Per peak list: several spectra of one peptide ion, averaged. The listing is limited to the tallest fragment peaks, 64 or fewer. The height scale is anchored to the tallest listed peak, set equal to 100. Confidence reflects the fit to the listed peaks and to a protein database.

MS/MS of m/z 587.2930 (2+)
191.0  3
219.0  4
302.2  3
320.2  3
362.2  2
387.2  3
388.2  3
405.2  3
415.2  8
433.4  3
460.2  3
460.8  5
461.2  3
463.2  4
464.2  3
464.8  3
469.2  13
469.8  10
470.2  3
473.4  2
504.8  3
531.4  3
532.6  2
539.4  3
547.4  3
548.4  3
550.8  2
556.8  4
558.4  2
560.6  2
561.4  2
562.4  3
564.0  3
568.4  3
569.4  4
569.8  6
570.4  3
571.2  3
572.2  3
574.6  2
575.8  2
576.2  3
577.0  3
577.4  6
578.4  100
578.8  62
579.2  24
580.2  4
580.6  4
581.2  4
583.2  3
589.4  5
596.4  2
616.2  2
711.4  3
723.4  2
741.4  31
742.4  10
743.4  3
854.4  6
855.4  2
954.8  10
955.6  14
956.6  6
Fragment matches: 219.0 (b(2)); 302.2 (b(3)-H2O); 320.2 (b(3)); 362.2 (y(3)); 405.2 (a(4)); 415.2 (b(4)-H2O); 433.4 (b(4)); 463.2 (y(4)); 469.2 (y(8)-H2O^2); 596.4 (b(5)); 711.4 (b(6)); 723.4 (y(6)-H2O); 741.4 (y(6)); 742.4 (y(6)+i); 854.4 (y(7)); 855.4 (y(7)+i); 955.6 (y(8)); 956.6 (y(8)+i)
Top hit: FATLYDTTNK
Certainty: high, 99%
Molecular formula: C53H80N12O18 | Calculated monoisotopic mass: 1172.5714 Da | Bond coverage: 6 of 9 | Stretches of unproven order: F1-A2, T8-K10

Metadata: Biological source: Danio rerio. The data were collected using CID fragmentation. Low-resolution MS/MS; allow 0.5 m/z on fragment masses.